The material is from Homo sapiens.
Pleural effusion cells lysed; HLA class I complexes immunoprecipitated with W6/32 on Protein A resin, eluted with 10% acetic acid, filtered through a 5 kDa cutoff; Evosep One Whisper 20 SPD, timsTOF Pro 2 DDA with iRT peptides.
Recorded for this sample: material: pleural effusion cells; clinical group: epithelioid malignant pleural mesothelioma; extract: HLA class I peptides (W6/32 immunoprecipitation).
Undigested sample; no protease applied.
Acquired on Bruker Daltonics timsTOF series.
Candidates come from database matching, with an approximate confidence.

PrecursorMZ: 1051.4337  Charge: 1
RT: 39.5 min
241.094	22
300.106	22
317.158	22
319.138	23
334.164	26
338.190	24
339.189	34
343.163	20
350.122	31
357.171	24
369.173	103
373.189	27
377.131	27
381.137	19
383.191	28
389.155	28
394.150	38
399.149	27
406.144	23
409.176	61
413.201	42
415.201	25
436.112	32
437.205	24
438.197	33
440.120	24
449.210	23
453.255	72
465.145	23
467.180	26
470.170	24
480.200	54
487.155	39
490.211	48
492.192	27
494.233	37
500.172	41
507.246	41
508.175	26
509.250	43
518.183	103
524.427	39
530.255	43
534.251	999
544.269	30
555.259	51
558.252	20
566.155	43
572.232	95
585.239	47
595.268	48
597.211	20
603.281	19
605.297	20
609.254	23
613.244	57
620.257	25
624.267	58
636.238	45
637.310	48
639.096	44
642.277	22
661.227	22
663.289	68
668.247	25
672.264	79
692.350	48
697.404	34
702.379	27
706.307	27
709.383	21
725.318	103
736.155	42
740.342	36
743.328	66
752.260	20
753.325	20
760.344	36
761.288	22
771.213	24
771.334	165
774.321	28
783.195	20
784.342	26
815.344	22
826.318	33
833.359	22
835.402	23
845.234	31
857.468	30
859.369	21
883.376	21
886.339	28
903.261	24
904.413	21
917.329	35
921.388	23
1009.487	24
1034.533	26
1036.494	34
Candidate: SWDEPGVDF
ID confidence: secure
Modified residues: none
Monoisotopic mass: 1050.4294 Da
Precursor error: -2.9 ppm
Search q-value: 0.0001
Order not shown by the fragments: S1-D3
Fragment ions:
437.205 → y4
534.251 → y5
663.289 → y6
389.155 → b3
518.183 → b4
672.264 → b6
771.334 → b7
886.339 → b8
760.344 → y7-H2O
500.172 → b4-H2O
597.211 → b5-H2O
753.325 → b7-H2O
743.328 → a7
369.173 → internal PGVD
383.191 → internal EPGV
399.149 → internal DEPG